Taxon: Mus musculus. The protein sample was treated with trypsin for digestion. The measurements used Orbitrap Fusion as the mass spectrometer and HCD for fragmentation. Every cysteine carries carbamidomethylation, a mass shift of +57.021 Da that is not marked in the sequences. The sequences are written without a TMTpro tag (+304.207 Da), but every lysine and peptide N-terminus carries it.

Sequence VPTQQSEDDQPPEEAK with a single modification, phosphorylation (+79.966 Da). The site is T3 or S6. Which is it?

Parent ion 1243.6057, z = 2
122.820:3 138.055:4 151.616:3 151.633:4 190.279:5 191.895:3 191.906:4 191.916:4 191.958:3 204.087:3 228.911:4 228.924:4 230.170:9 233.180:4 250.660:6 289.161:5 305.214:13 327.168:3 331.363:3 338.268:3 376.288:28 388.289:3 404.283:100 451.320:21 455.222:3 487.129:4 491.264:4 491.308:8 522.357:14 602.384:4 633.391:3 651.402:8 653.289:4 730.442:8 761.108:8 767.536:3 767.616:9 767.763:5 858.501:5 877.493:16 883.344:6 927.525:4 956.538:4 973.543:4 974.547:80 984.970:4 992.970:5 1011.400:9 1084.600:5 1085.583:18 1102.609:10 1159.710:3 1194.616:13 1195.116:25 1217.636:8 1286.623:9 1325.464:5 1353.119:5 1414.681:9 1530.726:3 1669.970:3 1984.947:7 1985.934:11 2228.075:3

The evidence from b3 at 602.384, b4 at 730.442 and b5 at 858.501 fits S6 and not T3. S6 carries the modification: VPTQQS[Phospho]EDDQPPEEAK.

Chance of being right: 99%
Assignments: [(451.32, "y1 +K"), (522.36, "y2 +A"), (651.40, "y3 +E"), (877.49, "y5 +PE"), (974.55, "y6 +P"), (1102.61, "y7 +Q"), (1217.64, "y8 +D"), (404.28, "b1 +V"), (602.38, "b3 +PT"), (730.44, "b4 +Q"), (858.50, "b5 +Q"), (633.39, "y3-H2O"), (956.54, "y6-H2O"), (1084.60, "y7-H2O"), (1085.58, "y7-NH3"), (1530.73, "y11-H3PO4"), (1984.95, "y15-H3PO4"), (992.97, "y15-H3PO4++"), (927.53, "b6-H3PO4"), (1286.62, "b9-H3PO4"), (1414.68, "b10-H3PO4"), (376.29, "a1"), (1194.62, "precursor-H3PO4++"), (327.17, "internal-PTQ"), (455.22, "internal-PTQQ"), (305.21, "intact tag"), (1195.12, "precursor-H3PO4++ 13C"), (1985.93, "y15-H3PO4 13C")]